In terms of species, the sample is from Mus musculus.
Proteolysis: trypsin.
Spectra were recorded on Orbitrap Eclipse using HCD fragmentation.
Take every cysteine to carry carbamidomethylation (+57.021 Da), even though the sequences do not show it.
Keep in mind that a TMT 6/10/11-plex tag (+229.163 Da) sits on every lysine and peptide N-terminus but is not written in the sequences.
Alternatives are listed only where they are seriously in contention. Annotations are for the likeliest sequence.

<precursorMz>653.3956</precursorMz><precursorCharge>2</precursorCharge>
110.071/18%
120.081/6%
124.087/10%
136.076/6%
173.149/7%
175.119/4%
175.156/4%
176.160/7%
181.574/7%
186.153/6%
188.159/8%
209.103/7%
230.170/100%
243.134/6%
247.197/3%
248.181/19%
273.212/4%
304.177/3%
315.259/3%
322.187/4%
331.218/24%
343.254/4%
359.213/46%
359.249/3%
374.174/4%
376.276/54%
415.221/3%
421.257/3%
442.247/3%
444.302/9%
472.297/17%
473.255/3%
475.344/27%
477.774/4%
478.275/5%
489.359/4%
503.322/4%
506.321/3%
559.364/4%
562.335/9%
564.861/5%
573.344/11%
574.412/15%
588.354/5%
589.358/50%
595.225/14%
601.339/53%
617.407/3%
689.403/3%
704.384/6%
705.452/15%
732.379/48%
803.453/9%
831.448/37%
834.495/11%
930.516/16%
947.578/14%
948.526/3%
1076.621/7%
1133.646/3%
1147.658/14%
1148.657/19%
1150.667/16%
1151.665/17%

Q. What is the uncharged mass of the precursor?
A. The calculation (m/z − 1.00728) × 2 returns 1304.777 Da.

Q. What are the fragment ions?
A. 376.276 is y1 +K; 475.344 is y2 +V; 574.412 is y3 +V; 705.452 is y4 +M; 834.495 is y5 +E; 947.578 is y6 +L; 359.213 is b1 +E; 472.297 is b2 +L; 601.339 is b3 +E; 732.379 is b4 +M; 831.448 is b5 +V; 930.516 is b6 +V; 359.249 is y1-NH3; 331.218 is a1; 444.302 is a2; 573.344 is a3; 704.384 is a4; 803.453 is a5; 243.134 is internal LE; 374.174 is internal LEM; 230.170 is tag ion

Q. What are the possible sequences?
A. ELEMVVK (secure, 99%)

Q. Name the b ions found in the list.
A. b1, b2, b3, b4, b5 and b6.